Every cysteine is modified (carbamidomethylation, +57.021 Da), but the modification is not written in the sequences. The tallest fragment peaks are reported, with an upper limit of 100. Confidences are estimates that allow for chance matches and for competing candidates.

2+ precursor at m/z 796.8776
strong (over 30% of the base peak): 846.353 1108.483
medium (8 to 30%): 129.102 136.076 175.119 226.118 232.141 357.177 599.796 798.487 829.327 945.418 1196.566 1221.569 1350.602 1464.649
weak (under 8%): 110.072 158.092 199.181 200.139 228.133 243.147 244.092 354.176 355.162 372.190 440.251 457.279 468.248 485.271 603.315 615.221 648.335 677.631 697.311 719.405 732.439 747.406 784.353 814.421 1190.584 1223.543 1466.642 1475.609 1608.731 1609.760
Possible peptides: {"KNELYVPCNQDGR": "99%"}
Molecular formula: C66H105N21O23S | Backbone bonds with an ion: 8 of 12 | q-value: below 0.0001 | Observed mass: 1591.741 Da | Stretches of unproven order: P7-D11
Matched peaks: 136.076 imm. Y, 158.092 y1-NH3, 175.119 y1, 226.118 b2-NH3, 232.141 y2, 243.147 b2, 244.092 NE internal, 354.176 b3-H2O, 355.162 b3-NH3, 357.177 NEL internal, 372.190 b3, 457.279 a4, 468.248 b4-NH3, 485.271 b4, 615.221 PCNQD internal, 648.335 b5, 719.405 a6, 747.406 b6, 829.327 y7-NH3, 846.353 y7, 945.418 y8, 1108.483 y9, 1221.569 y10, 1350.602 y11, 1464.649 y12

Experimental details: Sample from Arabidopsis thaliana. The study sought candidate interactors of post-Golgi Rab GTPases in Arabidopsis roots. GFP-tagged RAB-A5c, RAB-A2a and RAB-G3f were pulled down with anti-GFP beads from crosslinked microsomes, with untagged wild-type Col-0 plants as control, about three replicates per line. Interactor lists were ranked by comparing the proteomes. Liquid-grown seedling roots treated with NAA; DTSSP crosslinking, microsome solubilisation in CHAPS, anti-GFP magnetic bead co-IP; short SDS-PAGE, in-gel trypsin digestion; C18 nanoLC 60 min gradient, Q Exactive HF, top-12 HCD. Recorded for this sample: strain: Col-0; material: roots; treatment: naphthyl acetic acid; dose: 5 µM; time: 3 days after treatment (17 days growth); medium: 0.3x Murashige and Skoog, 1% sucrose, liquid; extract: anti-GFP co-immunoprecipitation of crosslinked microsomes. The proteins underwent trypsin digestion.